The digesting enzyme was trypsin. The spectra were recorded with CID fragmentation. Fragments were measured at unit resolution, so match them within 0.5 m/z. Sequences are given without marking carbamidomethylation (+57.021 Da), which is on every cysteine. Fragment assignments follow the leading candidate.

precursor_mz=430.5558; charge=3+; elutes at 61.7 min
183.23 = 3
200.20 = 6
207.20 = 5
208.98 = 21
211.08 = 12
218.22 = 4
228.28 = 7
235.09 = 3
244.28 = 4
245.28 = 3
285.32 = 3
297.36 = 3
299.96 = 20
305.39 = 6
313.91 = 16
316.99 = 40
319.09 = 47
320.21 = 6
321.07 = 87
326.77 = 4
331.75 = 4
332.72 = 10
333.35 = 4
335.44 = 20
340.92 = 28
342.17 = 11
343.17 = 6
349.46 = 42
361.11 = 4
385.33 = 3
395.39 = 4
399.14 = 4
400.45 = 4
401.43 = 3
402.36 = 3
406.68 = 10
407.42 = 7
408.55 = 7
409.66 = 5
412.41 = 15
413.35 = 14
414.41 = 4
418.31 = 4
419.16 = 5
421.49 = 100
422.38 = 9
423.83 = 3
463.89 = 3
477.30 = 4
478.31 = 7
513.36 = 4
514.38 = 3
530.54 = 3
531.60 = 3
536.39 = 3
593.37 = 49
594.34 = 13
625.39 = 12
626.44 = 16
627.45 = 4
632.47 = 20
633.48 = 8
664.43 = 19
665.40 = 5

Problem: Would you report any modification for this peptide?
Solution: No modification to report.

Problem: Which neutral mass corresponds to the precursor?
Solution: Computed: 1288.646 Da. Method: (m/z − 1.00728) × 3.

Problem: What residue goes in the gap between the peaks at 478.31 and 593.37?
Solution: The residue mass of aspartate (D) is 115.03, which matches the gap of 115.06.

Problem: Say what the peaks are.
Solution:
218.22 y2 +AK
478.31 y4 +ME
593.37 y5 +D
664.43 y6 +A
332.72 y6++
513.36 b4
626.44 b5 +L
313.91 b5++
349.46 b6++ +A
406.68 b7++ +D
594.34 y5 isotope
627.45 b5 isotope
665.40 y6 isotope

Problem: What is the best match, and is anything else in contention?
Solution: {"LRENLADMEAK": "firm, 99%"}

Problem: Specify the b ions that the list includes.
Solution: b4, b5, b6 and b7.